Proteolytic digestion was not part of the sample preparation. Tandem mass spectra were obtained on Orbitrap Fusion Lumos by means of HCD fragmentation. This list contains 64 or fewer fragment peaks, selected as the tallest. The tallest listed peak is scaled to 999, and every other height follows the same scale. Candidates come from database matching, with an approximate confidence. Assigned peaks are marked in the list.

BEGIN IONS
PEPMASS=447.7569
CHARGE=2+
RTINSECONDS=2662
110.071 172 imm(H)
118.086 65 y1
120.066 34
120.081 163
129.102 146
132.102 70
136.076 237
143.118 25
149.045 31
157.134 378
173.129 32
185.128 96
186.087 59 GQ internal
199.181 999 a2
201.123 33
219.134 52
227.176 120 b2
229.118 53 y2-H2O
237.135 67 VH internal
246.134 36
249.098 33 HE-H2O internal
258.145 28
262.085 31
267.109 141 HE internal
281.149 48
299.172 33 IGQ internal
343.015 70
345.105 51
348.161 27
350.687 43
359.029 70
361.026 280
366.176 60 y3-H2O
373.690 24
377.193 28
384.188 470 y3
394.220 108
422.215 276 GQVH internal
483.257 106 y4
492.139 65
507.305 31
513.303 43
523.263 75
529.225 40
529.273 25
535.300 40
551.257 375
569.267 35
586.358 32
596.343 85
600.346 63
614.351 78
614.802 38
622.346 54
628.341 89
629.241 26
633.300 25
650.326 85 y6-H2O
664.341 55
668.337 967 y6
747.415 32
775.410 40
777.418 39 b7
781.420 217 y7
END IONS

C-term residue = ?
Valine (V).

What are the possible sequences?
LIGQVHEV - 98%

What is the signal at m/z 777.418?
It is b7 at m/z 777.418: the first 7 residues (LIGQVHE), charge 1+.

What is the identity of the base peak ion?
m/z 199.181 is due to a2, that is, the first 2 residues (LI), charge 1+, minus CO.